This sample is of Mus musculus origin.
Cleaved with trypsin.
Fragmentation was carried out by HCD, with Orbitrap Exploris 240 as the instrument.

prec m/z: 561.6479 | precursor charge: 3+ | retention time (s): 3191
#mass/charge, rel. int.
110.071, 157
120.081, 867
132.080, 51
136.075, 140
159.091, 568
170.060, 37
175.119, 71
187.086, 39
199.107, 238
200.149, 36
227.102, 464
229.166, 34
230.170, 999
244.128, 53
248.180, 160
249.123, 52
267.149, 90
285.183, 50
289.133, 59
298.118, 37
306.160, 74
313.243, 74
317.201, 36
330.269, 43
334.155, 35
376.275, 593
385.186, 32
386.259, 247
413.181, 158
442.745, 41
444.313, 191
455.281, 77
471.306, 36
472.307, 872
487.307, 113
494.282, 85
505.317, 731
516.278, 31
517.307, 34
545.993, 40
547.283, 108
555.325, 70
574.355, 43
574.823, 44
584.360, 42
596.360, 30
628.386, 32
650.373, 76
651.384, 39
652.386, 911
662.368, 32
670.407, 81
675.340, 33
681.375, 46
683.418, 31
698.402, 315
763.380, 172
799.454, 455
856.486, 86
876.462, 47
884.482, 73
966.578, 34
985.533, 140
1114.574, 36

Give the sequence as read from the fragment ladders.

The precursor, m/z 561.6479 with charge state 3+, has neutral mass 1681.922 Da.

y ions in order from the C-terminus, measured from water plus a proton (19.018):
y1 376.275: +357.257 = K(+229.16)
y2 505.317: +129.042 = E
y3 652.386: +147.069 = F
y4 799.454: +147.068 = F
y5 985.533: +186.079 = W
y6 1114.574: +129.041 = E
From the final y ion to the full peptide (MH+): 568.36 = a gap (residues unknown)

b ions: N-terminus first, starting mass one proton (1.007):
b2 472.307: +471.300 = possibly K(+229.16) + N (order not shown)
b4 698.402: +226.095 = possibly E + P (order not shown)
b5 884.482: +186.080 = W

From b 472.307, y 1114.574 and the neutral mass: 97.06 = P

These steps get as far as [gap 471.300]PEWFFEK[+229.1629], leaving the gaps open.

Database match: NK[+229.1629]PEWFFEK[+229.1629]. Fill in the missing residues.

471.300: NK[+229.1629], 471.301 by calculation
The peptide's calculated mass is 1681.923 Da.

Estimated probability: 99%
Annotation: 120.081 = immonium F | 159.091 = immonium W | 199.107 = int PE-CO | 227.102 = int PE | 230.170 = tag ion | 285.183 = b3(2+) | 306.160 = int WF-CO | 334.155 = int WF | 376.275 = y1 | 413.181 = int PEW | 442.745 = b5(2+) | 444.313 = a2 | 455.281 = b2-NH3 | 472.307 = b2 | 487.307 = y2-H2O | 505.317 = y2 | 516.278 = b6(2+) | 584.360 = int K[+229.1629]PE | 652.386 = y3 | 670.407 = a4 | 681.375 = b4-NH3 | 698.402 = b4 | 799.454 = y4 | 856.486 = a5 | 884.482 = b5 | 985.533 = y5 | 1114.574 = y6